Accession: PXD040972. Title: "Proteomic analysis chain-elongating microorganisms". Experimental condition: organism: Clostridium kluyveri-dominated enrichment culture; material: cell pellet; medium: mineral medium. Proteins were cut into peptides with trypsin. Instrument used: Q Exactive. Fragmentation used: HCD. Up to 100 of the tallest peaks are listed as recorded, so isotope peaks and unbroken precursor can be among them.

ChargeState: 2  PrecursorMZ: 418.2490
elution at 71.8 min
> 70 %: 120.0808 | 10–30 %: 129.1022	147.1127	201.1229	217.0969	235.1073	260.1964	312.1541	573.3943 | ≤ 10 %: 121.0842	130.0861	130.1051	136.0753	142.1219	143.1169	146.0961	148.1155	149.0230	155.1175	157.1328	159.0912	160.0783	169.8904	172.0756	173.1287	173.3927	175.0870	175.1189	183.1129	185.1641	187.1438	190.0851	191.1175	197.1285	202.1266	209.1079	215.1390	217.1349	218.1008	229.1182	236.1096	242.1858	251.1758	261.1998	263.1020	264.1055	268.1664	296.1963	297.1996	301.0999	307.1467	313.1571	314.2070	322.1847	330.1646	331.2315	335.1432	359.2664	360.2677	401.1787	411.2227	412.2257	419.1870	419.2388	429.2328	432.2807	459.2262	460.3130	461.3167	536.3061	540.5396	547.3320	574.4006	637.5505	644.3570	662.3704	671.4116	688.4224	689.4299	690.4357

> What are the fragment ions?
147.1127 = y1 +K; 260.1964 = y2 +L; 359.2664 = y3 +V; 460.3130 = y4 +T; 573.3943 = y5 +I; 688.4224 = y6 +D; 263.1020 = b2 +FD; 129.1022 = y1-18; 130.0861 = y1-17; 242.1858 = y2-18; 459.2262 = b4-18; 235.1073 = a2; 173.1287 = internal TV-28; 183.1129 = internal TV-18; 187.1438 = internal IT-28; 197.1285 = internal IT-18; 201.1229 = internal TV; 215.1390 = internal IT; 229.1182 = internal DI; 296.1963 = internal ITV-18; 312.1541 = internal DIT-18; 314.2070 = internal ITV; 330.1646 = internal DIT; 429.2328 = internal DITV; 120.0808 = Imm-F; 121.0842 = Imm-F isotope; 130.1051 = y1-18 isotope; 148.1155 = y1 isotope; 202.1266 = internal TV isotope; 236.1096 = a2 isotope; 261.1998 = y2 isotope; 264.1055 = b2 isotope; 297.1996 = internal ITV-18 isotope; 313.1571 = internal DIT-18 isotope; 360.2677 = y3 isotope; 461.3167 = y4 isotope; 574.4006 = y5 isotope; 689.4299 = y6 isotope; 690.4357 = y6 2nd isotope

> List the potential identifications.
FDITVLK
Match confidence: high, 99%
Other possibilities: nothing close